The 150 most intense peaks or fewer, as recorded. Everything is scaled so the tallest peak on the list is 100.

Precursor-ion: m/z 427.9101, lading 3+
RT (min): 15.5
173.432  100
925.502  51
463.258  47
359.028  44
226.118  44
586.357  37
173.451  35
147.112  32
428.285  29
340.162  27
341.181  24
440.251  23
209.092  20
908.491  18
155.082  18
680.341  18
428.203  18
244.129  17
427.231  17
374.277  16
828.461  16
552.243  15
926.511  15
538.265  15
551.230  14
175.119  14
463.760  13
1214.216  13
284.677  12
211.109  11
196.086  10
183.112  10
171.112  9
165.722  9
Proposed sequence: IDKPGANPDKVK 0.90
PTMs: none; Molecular formula: C56H96N16O18; Theoretical neutral mass: 1280.7089 Da; Bonds covered: 5 of 11; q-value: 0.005; Organism: Clostridioides difficile; Observed mass: 1280.708 Da; Order not shown by the fragments: I1-K3, G5-N7, P8-D9, K10-V11
Labelled peaks: y1 = 147.112, b2-H2O = 211.109, int(PGA) = 226.118, y5-H2O²⁺ = 284.677, int(PGAN) = 340.162, int(DKP) = 341.181, y3 = 374.277, int(PDKV) = 440.251, y9²⁺ = 463.258, y9²⁺ 13C = 463.760, int(PGANPD) = 552.243, y5 = 586.357, y8 = 828.461, y9-NH3 = 908.491, y9 = 925.502, y9 13C = 926.511

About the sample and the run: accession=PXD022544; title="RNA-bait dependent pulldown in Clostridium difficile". The sample comes from Clostridioides difficile 630. Recorded for this sample: strain: 630; material: cell lysate; extract: RNA-bait pull-down eluate (streptavidin beads). Proteolysis was carried out with trypsin. Mass spectrometer Orbitrap Fusion, fragmentation HCD.